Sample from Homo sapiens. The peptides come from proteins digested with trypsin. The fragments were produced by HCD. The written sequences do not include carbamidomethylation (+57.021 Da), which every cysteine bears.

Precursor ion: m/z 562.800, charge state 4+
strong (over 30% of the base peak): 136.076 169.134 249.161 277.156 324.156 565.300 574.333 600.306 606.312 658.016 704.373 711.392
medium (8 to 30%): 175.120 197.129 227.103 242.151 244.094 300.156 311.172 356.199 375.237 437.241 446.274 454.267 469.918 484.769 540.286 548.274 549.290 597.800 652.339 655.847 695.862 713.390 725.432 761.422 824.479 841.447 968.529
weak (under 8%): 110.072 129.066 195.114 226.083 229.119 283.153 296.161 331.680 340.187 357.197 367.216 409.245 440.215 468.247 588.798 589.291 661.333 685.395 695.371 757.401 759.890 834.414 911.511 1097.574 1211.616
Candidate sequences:
1. YLPPELQPVNEGSLHQASLR, probability 99%
Mods: none; Calculated monoisotopic mass: 2247.1648 Da; Explained intensity: 88%; Cleavages seen: 15 of 19; Taxon: Homo sapiens; Measured neutral mass: 2247.171 Da
Fragment ions:
| m/z | ion |
|---|---|
| 110.072 | imm H |
| 136.076 | imm Y |
| 169.134 | int(PV-CO) |
| 175.120 | y1 |
| 195.114 | int(PP) |
| 197.129 | int(PV) |
| 226.083 | int(NE-H2O) |
| 227.103 | int(PE) |
| 242.151 | int(LQ) |
| 244.094 | int(NE) |
| 249.161 | a2 |
| 277.156 | b2 |
| 311.172 | int(PVN) |
| 324.156 | int(PPE) |
| 340.187 | int(PEL) |
| 356.199 | y6²⁺ |
| 375.237 | y3 |
| 437.241 | int(LPPE) |
| 440.215 | int(PVNE) |
| 446.274 | y4 |
| 468.247 | int(PELQ) |
| 469.918 | y13³⁺ |
| 484.769 | y9²⁺ |
| 540.286 | y10-H2O²⁺ |
| 549.290 | y10²⁺ |
| 565.300 | int(PPELQ) |
| 574.333 | y5 |
| 597.800 | y11-NH3²⁺ |
| 600.306 | b5 |
| 606.312 | y11²⁺ |
| 655.847 | y12²⁺ |
| 658.016 | y18³⁺ |
| 685.395 | a6 |
| 695.862 | y13-NH3²⁺ |
| 704.373 | y13²⁺ |
| 711.392 | y6 |
| 713.390 | b6 |
| 759.890 | y14-NH3²⁺ |
| 824.479 | y7 |
| 841.447 | b7 |
| 911.511 | y8 |
| 968.529 | y9 |
| 1097.574 | y10 |
| 1211.616 | y11 |